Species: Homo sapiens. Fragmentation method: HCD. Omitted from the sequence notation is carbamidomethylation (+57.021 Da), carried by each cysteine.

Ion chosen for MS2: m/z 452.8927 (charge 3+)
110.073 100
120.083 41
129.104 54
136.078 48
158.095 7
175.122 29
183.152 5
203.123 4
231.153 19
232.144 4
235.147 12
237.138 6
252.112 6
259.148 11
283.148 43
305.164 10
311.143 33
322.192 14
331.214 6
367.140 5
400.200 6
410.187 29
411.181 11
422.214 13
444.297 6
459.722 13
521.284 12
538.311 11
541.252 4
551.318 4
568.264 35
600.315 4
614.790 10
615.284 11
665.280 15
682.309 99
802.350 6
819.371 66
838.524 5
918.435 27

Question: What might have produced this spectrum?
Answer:
1. KFYVHNDMFR, probability 99%

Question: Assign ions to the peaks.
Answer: {"immonium H": 110.073, "y5": 682.309, "y6": 819.371, "immonium Y": 136.078, "internal FY-CO": 283.148, "immonium F": 120.083, "y4": 568.264, "internal FY": 311.143, "y1": 175.122, "y6++": 410.187, "y7": 918.435, "y5-NH3": 665.280, "y2": 322.192, "y7++": 459.722, "b3-NH3": 422.214, "b4-NH3": 521.284, "b2-NH3": 259.148, "b4": 538.311, "y9++": 614.790, "y2-NH3": 305.164, "y1-NH3": 158.095, "internal HN": 252.112, "internal VH": 237.138, "y6-NH3": 802.350, "internal HND": 367.140, "y8++": 541.252}